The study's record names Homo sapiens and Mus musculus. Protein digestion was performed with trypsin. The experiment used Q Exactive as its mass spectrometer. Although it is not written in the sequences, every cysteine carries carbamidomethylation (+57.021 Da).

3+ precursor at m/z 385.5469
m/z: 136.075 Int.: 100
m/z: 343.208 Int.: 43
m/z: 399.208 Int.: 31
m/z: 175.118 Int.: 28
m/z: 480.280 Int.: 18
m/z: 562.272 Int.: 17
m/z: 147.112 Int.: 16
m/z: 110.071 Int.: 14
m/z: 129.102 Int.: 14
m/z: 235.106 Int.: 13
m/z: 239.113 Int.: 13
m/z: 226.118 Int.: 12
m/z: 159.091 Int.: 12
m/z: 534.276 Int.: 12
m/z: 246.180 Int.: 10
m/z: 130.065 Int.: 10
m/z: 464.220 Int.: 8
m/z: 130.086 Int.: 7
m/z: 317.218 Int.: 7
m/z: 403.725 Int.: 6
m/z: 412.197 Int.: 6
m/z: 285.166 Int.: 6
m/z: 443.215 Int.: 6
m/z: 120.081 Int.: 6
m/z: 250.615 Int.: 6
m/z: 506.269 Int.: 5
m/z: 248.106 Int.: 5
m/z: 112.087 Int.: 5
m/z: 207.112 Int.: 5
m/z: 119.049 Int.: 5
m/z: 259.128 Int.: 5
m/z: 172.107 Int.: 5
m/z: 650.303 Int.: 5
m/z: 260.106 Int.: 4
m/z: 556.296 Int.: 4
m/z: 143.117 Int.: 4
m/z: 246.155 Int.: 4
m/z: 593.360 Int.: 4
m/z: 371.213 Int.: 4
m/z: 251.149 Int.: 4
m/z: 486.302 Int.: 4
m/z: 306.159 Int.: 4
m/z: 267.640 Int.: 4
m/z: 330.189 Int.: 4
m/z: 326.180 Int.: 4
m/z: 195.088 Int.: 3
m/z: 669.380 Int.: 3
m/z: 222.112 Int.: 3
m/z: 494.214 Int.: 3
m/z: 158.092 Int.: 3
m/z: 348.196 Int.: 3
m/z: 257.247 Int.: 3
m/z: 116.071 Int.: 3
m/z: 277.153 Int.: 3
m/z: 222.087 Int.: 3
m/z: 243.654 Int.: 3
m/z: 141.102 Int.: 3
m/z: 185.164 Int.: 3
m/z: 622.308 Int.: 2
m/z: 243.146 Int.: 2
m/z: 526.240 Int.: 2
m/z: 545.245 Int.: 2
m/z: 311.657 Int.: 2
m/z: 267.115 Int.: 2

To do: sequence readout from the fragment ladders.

Precursor m/z = 385.5469, charge = 3+, neutral mass = 1153.619 Da.

With water plus a proton (19.018) as the starting point, the y ladder from the C-terminus reads:
y1 147.112: +128.094 = K
y2 246.180: +99.068 = V
y3 317.218: +71.038 = A
y4 480.280: +163.062 = Y
y5 593.360: +113.080 = L/I
Remaining mass between the last y ion and MH+: 561.27 = an open gap

From a start of one proton (1.007), the b ions read from the N-terminal end:
b2 285.166: +284.159 = a gap consistent with Q + R
b3 399.208: +114.042 = N
b4 562.272: +163.064 = Y

Putting the steps together: [284.159 Da]NYLYAVK. This is not a full sequence. Leu and Ile weigh the same, so both are written L.

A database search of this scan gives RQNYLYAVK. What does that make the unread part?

RQ accounts for the 284.159 gap (calc. 284.160).
Total: 1153.624 Da calculated, 1153.619 Da from the precursor.

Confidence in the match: almost certain, 99%
What each peak is:
- R-NH3 immonium, 112.087
- y1-H2O, 129.102
- y1-NH3, 130.086
- Y immonium, 136.075
- y1, 147.112
- y2, 246.180
- b2, 285.166
- y3, 317.218
- a3, 371.213
- b3, 399.208
- y4, 480.280
- a4, 534.276
- b4-NH3, 545.245
- b4, 562.272
- y5, 593.360
Likely also present: THPQWYPAR [z=3] - y1 175.118, b2 239.113, y2 246.155, y3 343.208, b4 464.220, y4 506.269, b5 650.303